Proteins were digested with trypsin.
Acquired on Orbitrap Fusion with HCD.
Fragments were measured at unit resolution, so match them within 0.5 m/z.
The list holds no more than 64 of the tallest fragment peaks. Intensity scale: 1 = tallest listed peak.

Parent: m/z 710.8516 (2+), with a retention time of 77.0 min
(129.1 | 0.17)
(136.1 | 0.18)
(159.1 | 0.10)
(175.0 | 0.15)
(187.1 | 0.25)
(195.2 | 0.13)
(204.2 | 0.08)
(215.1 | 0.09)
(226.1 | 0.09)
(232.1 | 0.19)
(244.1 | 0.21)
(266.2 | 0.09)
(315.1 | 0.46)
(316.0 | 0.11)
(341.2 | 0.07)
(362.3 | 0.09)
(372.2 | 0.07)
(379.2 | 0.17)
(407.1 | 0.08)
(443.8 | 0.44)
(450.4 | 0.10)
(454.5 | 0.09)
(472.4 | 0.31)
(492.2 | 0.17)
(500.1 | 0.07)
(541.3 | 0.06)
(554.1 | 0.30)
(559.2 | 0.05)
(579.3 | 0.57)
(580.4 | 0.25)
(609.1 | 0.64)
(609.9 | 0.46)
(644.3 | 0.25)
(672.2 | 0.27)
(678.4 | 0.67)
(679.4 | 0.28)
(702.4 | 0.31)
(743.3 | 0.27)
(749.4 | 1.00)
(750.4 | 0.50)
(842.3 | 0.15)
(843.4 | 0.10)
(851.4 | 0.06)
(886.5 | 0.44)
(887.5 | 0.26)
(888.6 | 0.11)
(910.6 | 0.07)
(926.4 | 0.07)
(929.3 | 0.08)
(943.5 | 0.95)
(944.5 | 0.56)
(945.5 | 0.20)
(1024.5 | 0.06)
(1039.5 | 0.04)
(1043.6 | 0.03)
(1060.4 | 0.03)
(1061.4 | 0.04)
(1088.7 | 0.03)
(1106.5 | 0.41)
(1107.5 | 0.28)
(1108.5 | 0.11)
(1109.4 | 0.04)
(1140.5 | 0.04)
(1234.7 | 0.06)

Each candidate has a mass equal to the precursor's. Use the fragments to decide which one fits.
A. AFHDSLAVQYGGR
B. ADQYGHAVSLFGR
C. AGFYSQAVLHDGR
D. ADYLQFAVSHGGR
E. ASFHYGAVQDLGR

ADQYGHAVSLFGR, choice B.

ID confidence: 0.99
What each peak is: imm. Y at 136.1 | a2 at 159.1 | y1 at 175.0 | b2 at 187.1 | y2-NH3 at 215.1 | y2 at 232.1 | b3 at 315.1 | y3-NH3 at 362.3 | b7++ at 372.2 | y3 at 379.2 | y8++ at 443.8 | y9++ at 472.4 | y4 at 492.2 | y10++ at 554.1 | y5 at 579.3 | y5 iso1 at 580.4 | a6 at 644.3 | b6 at 672.2 | y6 at 678.4 | y6 iso1 at 679.4 | b7 at 743.3 | y7 at 749.4 | y7 iso1 at 750.4 | b8 at 842.3 | b8 iso1 at 843.4 | y8 at 886.5 | y8 iso1 at 887.5 | y9-NH3 at 926.4 | b9 at 929.3 | y9 at 943.5 | y9 iso1 at 944.5 | b10-H2O at 1024.5 | y10-H2O at 1088.7 | y10 at 1106.5 | y10 iso1 at 1107.5 | y11 at 1234.7